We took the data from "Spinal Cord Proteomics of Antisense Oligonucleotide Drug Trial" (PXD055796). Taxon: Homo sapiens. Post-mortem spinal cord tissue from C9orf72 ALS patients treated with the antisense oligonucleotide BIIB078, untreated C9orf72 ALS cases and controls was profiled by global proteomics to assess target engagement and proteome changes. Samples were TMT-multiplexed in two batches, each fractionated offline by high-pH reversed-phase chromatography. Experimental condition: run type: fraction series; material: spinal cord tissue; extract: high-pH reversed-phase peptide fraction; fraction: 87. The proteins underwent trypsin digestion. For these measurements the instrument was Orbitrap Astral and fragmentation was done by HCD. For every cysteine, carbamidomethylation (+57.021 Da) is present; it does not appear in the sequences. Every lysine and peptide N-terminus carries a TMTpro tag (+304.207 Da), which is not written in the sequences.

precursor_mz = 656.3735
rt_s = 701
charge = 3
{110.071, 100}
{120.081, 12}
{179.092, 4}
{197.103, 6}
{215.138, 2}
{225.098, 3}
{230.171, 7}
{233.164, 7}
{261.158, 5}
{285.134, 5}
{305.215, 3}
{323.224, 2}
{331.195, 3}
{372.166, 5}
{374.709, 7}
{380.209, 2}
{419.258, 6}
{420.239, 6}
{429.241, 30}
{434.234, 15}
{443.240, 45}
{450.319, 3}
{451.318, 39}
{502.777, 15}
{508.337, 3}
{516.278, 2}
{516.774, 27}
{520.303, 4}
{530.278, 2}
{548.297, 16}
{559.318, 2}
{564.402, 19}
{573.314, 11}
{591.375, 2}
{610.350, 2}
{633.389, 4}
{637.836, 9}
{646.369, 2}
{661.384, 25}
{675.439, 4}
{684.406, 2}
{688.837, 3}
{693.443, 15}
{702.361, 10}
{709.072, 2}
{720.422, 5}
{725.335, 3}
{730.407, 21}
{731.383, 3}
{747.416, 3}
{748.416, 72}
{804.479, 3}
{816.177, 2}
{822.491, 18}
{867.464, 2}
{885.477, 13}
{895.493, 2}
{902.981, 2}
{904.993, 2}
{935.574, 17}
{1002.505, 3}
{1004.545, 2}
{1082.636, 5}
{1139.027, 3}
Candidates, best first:
- NELSHFLEEIK: confident, 99%
Modifications: only the fixed ones | Monoisotopic mass: 1966.1021 Da | Precursor error: -1.7 ppm | Bonds covered: 10 of 10 | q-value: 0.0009 | Species: Homo sapiens | Measured neutral mass: 1966.099 Da | Specificity: one end was not made by the enzyme
Assignments: H immonium 110.071, b4 748.416, b5++ 443.240, y1 451.318, b6++ 516.774, b3 661.384, b4-H2O 730.407, y2 564.402, y4 822.491, y5 935.574, b2 548.297, b5-H2O++ 434.234, y3 693.443, b5 885.477, F immonium 120.081, b7++ 573.314, b9++ 702.361, b8++ 637.836, int(FL-CO) 233.164, int(SH-CO) 197.103, b1 419.258, a4 720.422, int(FL) 261.158, y6 1082.636, int(SHF) 372.166, int(HF) 285.134, y3-H2O 675.439, a2 520.303, a3 633.389, tag ion 305.215, y4-H2O 804.479, int(SH) 225.098, b4-NH3 731.383, y7++ 610.350, b5-H2O 867.464